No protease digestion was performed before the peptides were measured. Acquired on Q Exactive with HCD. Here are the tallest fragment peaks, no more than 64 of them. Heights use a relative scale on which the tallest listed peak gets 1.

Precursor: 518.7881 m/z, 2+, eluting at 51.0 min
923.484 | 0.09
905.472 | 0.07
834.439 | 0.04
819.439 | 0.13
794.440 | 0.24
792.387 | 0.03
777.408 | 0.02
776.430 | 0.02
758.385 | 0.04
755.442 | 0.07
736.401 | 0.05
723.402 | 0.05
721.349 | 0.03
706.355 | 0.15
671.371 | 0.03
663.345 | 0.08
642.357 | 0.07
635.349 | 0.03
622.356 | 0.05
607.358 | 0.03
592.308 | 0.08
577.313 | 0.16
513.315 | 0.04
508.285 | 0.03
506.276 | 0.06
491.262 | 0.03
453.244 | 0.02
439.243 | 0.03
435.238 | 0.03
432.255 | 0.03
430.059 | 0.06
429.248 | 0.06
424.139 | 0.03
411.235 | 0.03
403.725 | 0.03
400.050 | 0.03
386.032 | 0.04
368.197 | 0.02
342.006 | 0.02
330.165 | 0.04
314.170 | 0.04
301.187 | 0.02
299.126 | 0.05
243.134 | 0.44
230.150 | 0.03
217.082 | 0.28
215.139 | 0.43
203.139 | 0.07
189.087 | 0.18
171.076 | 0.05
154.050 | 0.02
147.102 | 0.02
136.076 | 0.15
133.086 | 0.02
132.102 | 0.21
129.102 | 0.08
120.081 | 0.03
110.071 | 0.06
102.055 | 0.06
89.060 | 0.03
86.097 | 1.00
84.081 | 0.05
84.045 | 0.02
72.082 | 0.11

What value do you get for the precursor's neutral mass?
(m/z − 1.00728) × 2 = 1035.562 Da.

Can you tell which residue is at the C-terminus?
Leucine or isoleucine (L/I)

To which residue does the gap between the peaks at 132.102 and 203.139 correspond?
A difference of 71.037 is observed; it matches alanine (A), residue mass 71.037.

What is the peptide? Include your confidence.
1) IEATKQYAL (99%)

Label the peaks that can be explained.
m/z 84.045: E-H2O immonium
m/z 84.081: K-NH3 immonium
m/z 86.097: L/I immonium
m/z 102.055: E immonium
m/z 132.102: y1
m/z 136.076: Y immonium
m/z 203.139: y2
m/z 215.139: a2
m/z 230.150: internal-TK
m/z 243.134: b2
m/z 301.187: internal-ATK
m/z 314.170: b3
m/z 429.248: internal-ATKQ
m/z 453.244: b8²⁺
m/z 491.262: internal-KQYA
m/z 622.356: y5
m/z 671.371: b6
m/z 723.402: y6
m/z 776.430: y7-H2O
m/z 777.408: y7-NH3
m/z 794.440: y7
m/z 834.439: b7
m/z 905.472: b8
m/z 923.484: y8
Likely interfering peptide: SELEAARM[+15.9949]L (2+), giving b2 217.082, b3 330.165, y3 435.238, y4 506.276, y5 577.313, y6 706.355, y7 819.439